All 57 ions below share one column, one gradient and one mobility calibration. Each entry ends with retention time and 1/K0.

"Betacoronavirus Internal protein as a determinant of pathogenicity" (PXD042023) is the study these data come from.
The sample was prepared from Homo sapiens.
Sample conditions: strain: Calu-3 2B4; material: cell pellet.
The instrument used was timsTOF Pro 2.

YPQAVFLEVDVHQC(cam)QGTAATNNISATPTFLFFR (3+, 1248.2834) RT 52.3 min; 1/K0 = 1.198
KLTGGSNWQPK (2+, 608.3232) RT 13.8 min; 1/K0 = 0.934
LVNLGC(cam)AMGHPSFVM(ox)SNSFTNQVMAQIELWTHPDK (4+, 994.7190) RT 53.7 min; 1/K0 = 1.081
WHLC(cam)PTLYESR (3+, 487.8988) RT 33.1 min; 1/K0 = 0.778
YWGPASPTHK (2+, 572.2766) RT 16.0 min; 1/K0 = 0.861
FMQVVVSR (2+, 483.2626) RT 27.6 min; 1/K0 = 0.829
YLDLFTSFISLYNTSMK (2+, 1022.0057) RT 58.2 min; 1/K0 = 1.189
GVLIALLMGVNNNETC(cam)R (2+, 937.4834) RT 51.1 min; 1/K0 = 1.218
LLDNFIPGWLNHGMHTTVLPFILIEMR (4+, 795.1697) RT 56.9 min; 1/K0 = 0.964
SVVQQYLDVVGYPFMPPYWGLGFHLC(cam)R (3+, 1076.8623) RT 56.7 min; 1/K0 = 1.090
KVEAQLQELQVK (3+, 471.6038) RT 25.1 min; 1/K0 = 0.774
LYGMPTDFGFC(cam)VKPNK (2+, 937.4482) RT 42.0 min; 1/K0 = 1.142
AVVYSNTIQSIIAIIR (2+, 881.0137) RT 53.9 min; 1/K0 = 1.109
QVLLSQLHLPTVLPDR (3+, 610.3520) RT 46.2 min; 1/K0 = 0.848
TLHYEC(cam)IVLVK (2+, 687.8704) RT 34.1 min; 1/K0 = 1.010
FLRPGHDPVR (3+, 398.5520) RT 13.8 min; 1/K0 = 0.761
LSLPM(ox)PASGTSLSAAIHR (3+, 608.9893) RT 37.5 min; 1/K0 = 0.921
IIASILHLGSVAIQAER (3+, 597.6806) RT 44.3 min; 1/K0 = 0.908
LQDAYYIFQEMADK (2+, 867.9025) RT 46.7 min; 1/K0 = 1.088
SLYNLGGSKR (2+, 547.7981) RT 15.9 min; 1/K0 = 0.858
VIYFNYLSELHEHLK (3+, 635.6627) RT 41.9 min; 1/K0 = 0.867
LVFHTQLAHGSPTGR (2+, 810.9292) RT 20.9 min; 1/K0 = 1.081
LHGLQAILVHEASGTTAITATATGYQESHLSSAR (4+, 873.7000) RT 39.9 min; 1/K0 = 1.136
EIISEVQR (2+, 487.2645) RT 26.2 min; 1/K0 = 0.824
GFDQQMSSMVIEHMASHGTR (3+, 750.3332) RT 37.1 min; 1/K0 = 0.931
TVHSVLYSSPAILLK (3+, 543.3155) RT 39.2 min; 1/K0 = 0.881
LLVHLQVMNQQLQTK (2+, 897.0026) RT 36.9 min; 1/K0 = 1.140
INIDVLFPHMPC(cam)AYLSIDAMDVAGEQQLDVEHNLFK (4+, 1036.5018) RT 54.9 min; 1/K0 = 1.087
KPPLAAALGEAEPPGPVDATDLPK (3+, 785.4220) RT 40.9 min; 1/K0 = 0.965
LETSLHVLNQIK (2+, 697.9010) RT 32.4 min; 1/K0 = 1.008
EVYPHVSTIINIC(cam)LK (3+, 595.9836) RT 42.5 min; 1/K0 = 0.888
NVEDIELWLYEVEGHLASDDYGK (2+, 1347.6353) RT 55.3 min; 1/K0 = 1.431
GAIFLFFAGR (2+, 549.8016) RT 49.9 min; 1/K0 = 0.873
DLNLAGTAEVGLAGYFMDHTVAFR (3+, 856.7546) RT 53.9 min; 1/K0 = 1.108
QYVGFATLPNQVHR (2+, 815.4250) RT 32.2 min; 1/K0 = 1.085
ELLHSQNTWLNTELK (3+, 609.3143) RT 37.4 min; 1/K0 = 0.845
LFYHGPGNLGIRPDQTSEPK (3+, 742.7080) RT 30.4 min; 1/K0 = 0.993
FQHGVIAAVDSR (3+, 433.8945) RT 21.2 min; 1/K0 = 0.742
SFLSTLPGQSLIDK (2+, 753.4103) RT 44.8 min; 1/K0 = 1.037
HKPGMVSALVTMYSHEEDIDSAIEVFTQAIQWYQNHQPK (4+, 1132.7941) RT 55.8 min; 1/K0 = 1.288
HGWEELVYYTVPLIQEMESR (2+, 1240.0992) RT 55.2 min; 1/K0 = 1.308
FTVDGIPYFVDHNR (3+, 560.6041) RT 41.5 min; 1/K0 = 0.857
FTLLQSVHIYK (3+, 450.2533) RT 39.0 min; 1/K0 = 0.781
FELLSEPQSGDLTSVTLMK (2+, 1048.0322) RT 47.9 min; 1/K0 = 1.211
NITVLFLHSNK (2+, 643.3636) RT 35.5 min; 1/K0 = 0.987
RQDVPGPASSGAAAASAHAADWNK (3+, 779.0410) RT 23.8 min; 1/K0 = 1.069
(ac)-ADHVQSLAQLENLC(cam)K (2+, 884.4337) RT 40.8 min; 1/K0 = 1.114
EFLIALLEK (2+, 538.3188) RT 48.9 min; 1/K0 = 0.871
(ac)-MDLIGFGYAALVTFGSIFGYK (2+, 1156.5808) RT 58.7 min; 1/K0 = 1.434
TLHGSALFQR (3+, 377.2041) RT 19.5 min; 1/K0 = 0.717
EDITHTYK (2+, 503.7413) RT 11.4 min; 1/K0 = 0.802
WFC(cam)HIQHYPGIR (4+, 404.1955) RT 27.5 min; 1/K0 = 0.761
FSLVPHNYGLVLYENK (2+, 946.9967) RT 42.7 min; 1/K0 = 1.159
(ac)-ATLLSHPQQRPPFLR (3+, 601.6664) RT 39.1 min; 1/K0 = 0.867
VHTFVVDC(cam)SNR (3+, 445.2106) RT 18.4 min; 1/K0 = 0.739
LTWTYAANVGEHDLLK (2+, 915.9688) RT 40.6 min; 1/K0 = 1.201
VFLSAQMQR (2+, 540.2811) RT 26.7 min; 1/K0 = 0.872